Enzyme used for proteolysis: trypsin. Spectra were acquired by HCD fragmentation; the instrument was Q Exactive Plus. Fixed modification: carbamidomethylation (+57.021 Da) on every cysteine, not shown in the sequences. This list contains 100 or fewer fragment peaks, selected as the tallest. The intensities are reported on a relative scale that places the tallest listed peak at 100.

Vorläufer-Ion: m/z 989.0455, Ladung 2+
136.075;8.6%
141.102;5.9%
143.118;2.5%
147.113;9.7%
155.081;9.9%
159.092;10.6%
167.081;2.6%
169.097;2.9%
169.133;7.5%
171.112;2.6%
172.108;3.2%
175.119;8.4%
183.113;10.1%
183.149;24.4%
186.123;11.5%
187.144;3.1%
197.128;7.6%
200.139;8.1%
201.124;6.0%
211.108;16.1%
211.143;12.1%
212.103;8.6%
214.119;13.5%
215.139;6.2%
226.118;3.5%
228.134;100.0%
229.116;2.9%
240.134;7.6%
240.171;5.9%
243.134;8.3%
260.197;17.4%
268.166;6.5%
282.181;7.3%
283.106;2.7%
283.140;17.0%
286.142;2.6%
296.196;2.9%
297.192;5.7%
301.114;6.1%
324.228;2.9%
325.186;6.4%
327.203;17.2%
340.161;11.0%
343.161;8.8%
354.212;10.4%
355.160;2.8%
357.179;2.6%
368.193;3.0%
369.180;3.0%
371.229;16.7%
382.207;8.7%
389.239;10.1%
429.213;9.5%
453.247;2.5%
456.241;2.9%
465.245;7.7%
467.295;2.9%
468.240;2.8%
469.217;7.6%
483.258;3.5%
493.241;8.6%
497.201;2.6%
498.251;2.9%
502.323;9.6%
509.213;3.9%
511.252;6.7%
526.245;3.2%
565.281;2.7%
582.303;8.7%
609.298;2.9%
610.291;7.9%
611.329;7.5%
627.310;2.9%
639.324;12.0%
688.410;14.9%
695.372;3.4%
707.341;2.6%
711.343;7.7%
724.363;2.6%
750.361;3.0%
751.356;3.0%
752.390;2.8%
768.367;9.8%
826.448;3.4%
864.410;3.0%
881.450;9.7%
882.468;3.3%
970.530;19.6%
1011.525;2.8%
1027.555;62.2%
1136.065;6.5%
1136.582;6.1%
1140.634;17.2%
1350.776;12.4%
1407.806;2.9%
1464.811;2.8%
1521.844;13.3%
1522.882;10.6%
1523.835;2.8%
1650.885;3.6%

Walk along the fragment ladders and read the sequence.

Neutral mass 1976.076 Da (precursor m/z 989.0455, 2+).

y ladder from the C-terminus, baseline water + proton = 19.018:
y1 147.113: +128.095 = K
y2 260.197: +113.084 = L/I
y3 389.239: +129.042 = E
y4 502.323: +113.084 = L/I
y ion 970.530: +468.207 = a stretch that the mass alone does not identify
y ion 1027.555: +57.025 = G
y ion 1140.634: +113.079 = L/I
y ion 1350.776: +210.142 = perhaps L/I + P (order unknown)
y ion 1407.806: +57.030 = G
y ion 1464.811: +57.005 = G
y ion 1521.844: +57.033 = G
y ion 1650.885: +129.041 = E
The whole peptide (MH+) lies 326.20 above the last y ion, matching a stretch that the mass alone does not identify

The b ladder begins at 1.007 (a proton) and is read from the N-terminus:
b2 228.134: +227.127 = perhaps A + R, or L/I + N, or Q + V (order unknown)
b3 327.203: +99.069 = V
b4 456.241: +129.038 = E
b ion 627.310: +171.069 = perhaps G + N (order unknown)
b ion 724.363: +97.053 = P

Given the precursor mass, the b ion at 724.363 and the y ion at 1140.634 break bonds that are 113.09 apart: L/I

The steps fix {227.127}VEGGGPLLG{468.207}LELK, where a mass stands for residues that they leave open. L is written for L/I.

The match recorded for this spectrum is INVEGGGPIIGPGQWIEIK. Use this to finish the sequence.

- IN: calculated 227.127, observed 227.127
- PGQW: calculated 468.212, observed 468.207
Whole peptide: calculated 1976.073 Da, measured 1976.076.

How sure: 99%
Explained peaks: 228.134 is b2 | 1027.555 is y9 | 183.149 is int(PI-CO) | 970.530 is y8 | 260.197 is y2 | 1140.634 is y10 | 327.203 is b3 | 283.140 is int(PGQ) | 371.229 is y3-H2O | 211.108 is b2-NH3 | 214.119 is int(NV) | 1521.844 is y15 | 1350.776 is y12 | 211.143 is int(PI) | 186.123 is int(NV-CO) | 340.161 is int(GPGQ) | 159.092 is immonium W | 389.239 is y3 | 155.081 is int(GP) | 147.113 is y1 | 502.323 is y4 | 429.213 is int(WIE) | 343.161 is int(NVE) | 582.303 is int(PGQWI) | 212.103 is int(GGP) | 243.134 is int(IE) | 200.139 is a2 | 711.343 is int(PGQWIE) | 469.217 is int(PGQW) | 268.166 is int(GPI) | 325.186 is int(GGPI) | 215.139 is int(IE-CO) | 301.114 is int(EGGG) | 201.124 is int(VE-CO) | 1650.885 is y16 | 627.310 is b7 | 229.116 is int(VE) | 1407.806 is y13 | 324.228 is int(PII) | 456.241 is b4 | 609.298 is b7-H2O | 1464.811 is y14 | 707.341 is b8-NH3 | 171.112 is int(IG) | 286.142 is int(VEG) | 724.363 is b8 | 143.118 is int(IG-CO)